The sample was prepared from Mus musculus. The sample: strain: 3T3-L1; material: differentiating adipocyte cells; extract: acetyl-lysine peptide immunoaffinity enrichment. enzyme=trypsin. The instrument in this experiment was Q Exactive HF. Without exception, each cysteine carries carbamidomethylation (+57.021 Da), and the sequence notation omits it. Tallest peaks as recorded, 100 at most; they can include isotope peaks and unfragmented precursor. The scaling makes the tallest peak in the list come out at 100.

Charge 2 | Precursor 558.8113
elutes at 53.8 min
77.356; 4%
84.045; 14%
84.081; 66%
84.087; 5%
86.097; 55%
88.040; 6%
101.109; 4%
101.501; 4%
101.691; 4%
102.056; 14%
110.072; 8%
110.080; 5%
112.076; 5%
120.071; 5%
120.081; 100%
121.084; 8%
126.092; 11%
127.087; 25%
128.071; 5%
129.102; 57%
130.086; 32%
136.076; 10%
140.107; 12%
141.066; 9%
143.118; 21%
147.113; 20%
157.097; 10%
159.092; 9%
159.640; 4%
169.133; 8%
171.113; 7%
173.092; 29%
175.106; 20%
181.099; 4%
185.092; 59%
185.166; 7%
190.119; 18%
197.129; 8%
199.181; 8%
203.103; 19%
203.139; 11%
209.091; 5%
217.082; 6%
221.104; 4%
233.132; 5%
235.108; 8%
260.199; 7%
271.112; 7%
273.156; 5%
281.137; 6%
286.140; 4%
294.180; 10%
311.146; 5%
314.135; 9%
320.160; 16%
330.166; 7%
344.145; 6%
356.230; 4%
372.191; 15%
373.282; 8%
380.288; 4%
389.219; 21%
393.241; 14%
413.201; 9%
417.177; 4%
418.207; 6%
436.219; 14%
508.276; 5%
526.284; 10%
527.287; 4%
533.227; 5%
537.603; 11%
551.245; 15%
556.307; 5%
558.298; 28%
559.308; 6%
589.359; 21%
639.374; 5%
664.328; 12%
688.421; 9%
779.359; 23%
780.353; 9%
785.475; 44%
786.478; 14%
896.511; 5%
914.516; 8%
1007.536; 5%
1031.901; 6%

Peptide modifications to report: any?
No, none to report.

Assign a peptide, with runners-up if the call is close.
TTEPVSELLK
Reliability: 99%

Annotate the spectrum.
147.113 is y1, 260.199 is y2, 373.282 is y3, 589.359 is y5, 688.421 is y6, 785.475 is y7, 393.241 is y7 2+, 914.516 is y8, 203.103 is b2, 129.102 is y1-H2O, 130.086 is y1-NH3, 896.511 is y8-H2O, 185.092 is b2-H2O, 314.135 is b3-H2O, 175.106 is a2, 330.166 is SEL internal, 413.201 is EPVS internal, 639.374 is PVSELL internal, 84.045 is imm. E-H2O, 84.081 is imm. K-NH3, 86.097 is imm. L/I, 101.109 is imm. K, 102.056 is imm. E, 786.478 is y7 13C

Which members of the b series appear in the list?
b2.

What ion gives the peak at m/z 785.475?
m/z 785.475 is due to y7, that is, the last 7 residues (PVSELLK), charge 1+.